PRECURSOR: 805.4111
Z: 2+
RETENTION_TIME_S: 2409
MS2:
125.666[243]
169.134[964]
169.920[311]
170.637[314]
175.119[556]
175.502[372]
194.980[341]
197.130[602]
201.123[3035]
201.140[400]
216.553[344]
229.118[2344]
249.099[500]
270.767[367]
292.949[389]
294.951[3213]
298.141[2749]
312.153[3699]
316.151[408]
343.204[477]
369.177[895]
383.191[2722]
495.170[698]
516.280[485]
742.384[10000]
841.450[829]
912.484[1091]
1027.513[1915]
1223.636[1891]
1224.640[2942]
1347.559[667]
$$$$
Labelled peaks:
- 175.119: y_1
- 516.280: y_5
- 742.384: y_7
- 841.450: y_8
- 912.484: y_9
- 1027.513: y_10
- 1223.636: y_12
- 229.118: b_2
- 316.151: b_3
- 298.141: b_3-H2O
- 369.177: b_4-H2O
- 201.123: a_2
- 169.134: internal-PV-CO
- 197.130: internal-PV
- 312.153: internal-PVD
- 383.191: internal-APVD
Shortlist:
- DISAPVDAVPEAQAAR - 0.99
Mods: none | Molecular formula: C68H112N20O25 | Share of listed intensity explained: 75% | Source protein: Uncharacterized protein C9orf43 (C9orf43, Q8TAL5) | Residues: 403-418 | Organism: Homo sapiens | Observed mass: 1608.808 Da | Order taken from the database: D1-I2, P5-V6, P10-E11, A12-A15

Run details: The sample comes from Homo sapiens. Enzymatic digestion was performed using trypsin. The experiment used HCD for fragmentation.